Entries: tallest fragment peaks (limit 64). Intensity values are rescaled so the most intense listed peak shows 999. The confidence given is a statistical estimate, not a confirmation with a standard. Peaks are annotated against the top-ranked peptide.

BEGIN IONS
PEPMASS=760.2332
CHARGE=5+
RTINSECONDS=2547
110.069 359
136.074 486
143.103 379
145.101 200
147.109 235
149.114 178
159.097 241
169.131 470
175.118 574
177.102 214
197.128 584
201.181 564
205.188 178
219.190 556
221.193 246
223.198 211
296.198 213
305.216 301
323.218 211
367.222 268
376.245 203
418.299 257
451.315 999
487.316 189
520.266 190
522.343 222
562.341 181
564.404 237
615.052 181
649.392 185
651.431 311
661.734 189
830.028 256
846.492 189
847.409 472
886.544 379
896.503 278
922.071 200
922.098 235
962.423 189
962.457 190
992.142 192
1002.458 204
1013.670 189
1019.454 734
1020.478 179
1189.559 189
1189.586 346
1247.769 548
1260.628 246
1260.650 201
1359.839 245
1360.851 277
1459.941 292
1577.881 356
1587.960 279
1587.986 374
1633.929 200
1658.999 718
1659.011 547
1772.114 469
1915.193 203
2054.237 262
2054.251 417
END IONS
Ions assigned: 175.118 y1, 847.409 y6, 962.423 y7, 1019.454 y8, 1189.559 y10, 418.299 b1, 1013.670 b3, 1247.769 b5, 1360.851 b6, 1459.941 b7, 487.316 b7(3+), 1587.986 b9, 1659.011 b10, 830.028 b10(2+), 1772.114 b11, 886.544 b11(2+), 922.071 b12(2+), 615.052 b12(3+), 2054.237 b15-H2O, 296.198 int(PVV), 110.069 imm. H, 136.074 imm. Y
Best candidate: [+304.2054]-IK[+304.2054]YPHLVAGALAASAPVVAVAGLGDSYQFFR
Match probability: 0.90
Modified residues: an iTRAQ 8-plex tag on the N-terminus and an iTRAQ 8-plex tag on K2; Theoretical neutral mass: 3796.1290 Da; Mass error: +0.2 ppm; Matched intensity: 38%; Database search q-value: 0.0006

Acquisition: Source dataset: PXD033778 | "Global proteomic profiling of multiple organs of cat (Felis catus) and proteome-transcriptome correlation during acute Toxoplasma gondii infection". Organism: Felis catus. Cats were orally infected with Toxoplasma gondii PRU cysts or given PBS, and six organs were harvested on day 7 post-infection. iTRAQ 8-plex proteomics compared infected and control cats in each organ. Sample details: time: 7 days post-infection. The peptides come from proteins digested with trypsin. MS/MS acquired on TripleTOF 5600.